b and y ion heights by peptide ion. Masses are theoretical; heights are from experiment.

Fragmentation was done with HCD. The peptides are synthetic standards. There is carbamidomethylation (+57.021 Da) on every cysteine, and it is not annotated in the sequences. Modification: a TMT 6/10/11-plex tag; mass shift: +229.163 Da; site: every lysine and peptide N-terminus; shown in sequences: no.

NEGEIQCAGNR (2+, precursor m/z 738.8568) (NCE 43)
175.119 : 100 y1 | 289.162 : 4 y2 | 344.213 : 39 b1 | 346.183 : 11 y3 | 417.220 : 12 y4 | 473.256 : 26 b2 | 530.277 : 27 b3 | 577.251 : 6 y5 |
659.320 : 98 b4 | 705.310 : 4 y6 | 772.404 : 19 b5 | 818.394 : 8 y7 | 900.462 : 9 b6 | 1004.458 : 4 y9

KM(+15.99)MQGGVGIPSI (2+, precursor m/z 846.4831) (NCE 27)
219.134 : 2 y2 | 316.187 : 34 y3 | 429.271 : 1 y4 | 603.841 : 7 b7(2+) | 632.351 : 26 b8(2+) | 688.893 : 100 b9(2+) | 737.420 : 1 b10(2+) | 780.936 : 5 b11(2+) |
1206.674 : 2 b7 | 1263.695 : 2 b8 | 1376.779 : 11 b9

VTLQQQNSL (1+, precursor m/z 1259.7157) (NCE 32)
329.239 : 54 b1 | 430.286 : 59 b2 | 461.235 : 4 y4 | 543.370 : 67 b3 | 671.429 : 100 b4 | 799.488 : 74 b5 | 927.546 : 56 b6 | 1041.589 : 35 b7 |
1128.621 : 19 b8

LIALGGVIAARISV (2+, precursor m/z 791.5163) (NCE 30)
205.118 : 4 y2 | 318.202 : 2 y3 | 343.254 : 100 b1 | 456.338 : 77 b2 | 474.303 : 5 y4 | 527.375 : 67 b3 | 545.341 : 7 y5 | 616.378 : 14 y6 |
632.919 : 50 b11(2+) | 640.460 : 66 b4 | 689.461 : 24 b12(2+) | 697.481 : 16 b5 | 729.462 : 18 y7 | 732.977 : 30 b13(2+) | 754.502 : 17 b6 | 853.571 : 36 b7 |
885.552 : 22 y9 | 942.573 : 93 y10 | 966.655 : 26 b8 | 1037.692 : 12 b9 | 1055.657 : 50 y11 | 1108.729 : 7 b10 | 1126.694 : 98 y12 | 1239.778 : 98 y13

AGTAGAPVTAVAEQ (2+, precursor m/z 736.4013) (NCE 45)
147.076 : 31 y1 | 276.119 : 1 y2 | 301.207 : 9 b1 | 358.229 : 7 b2 | 459.276 : 14 b3 | 530.314 : 15 b4 | 587.335 : 61 b5 | 658.372 : 100 b6 |
755.425 : 3 b7 | 854.493 : 4 b8 | 955.541 : 3 b9